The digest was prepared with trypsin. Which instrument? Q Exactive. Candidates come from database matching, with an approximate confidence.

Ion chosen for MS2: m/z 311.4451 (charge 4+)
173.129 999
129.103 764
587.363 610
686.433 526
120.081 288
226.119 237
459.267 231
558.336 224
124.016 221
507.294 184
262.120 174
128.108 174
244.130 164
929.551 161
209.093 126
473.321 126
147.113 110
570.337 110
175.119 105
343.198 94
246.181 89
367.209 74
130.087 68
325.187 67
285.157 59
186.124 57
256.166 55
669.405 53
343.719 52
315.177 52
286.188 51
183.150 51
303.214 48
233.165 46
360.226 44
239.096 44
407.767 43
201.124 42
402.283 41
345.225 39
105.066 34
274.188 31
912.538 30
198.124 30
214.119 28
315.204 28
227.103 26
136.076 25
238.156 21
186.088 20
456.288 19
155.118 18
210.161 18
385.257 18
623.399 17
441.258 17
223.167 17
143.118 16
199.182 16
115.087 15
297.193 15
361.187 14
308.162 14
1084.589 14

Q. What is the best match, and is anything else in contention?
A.
* SIIDKVNAVRK: 0.99

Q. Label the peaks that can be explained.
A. y1-H2O at 129.103, y1-NH3 at 130.087, y1 at 147.113, a2 at 173.129, int. NA at 186.088, int. VN-CO at 186.124, b2 at 201.124, int. VN at 214.119, int. DK at 244.130, int. VNA at 285.157, y2-NH3 at 286.188, y2 at 303.214, int. DKV at 343.198, y6 2+ at 343.719, y3-NH3 at 385.257, y3 at 402.283, y7 2+ at 407.767, int. NAVR at 441.258, y4 at 473.321, y5-NH3 at 570.337, y5 at 587.363, y6-NH3 at 669.405, y6 at 686.433, y8 at 929.551

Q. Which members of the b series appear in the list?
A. b2.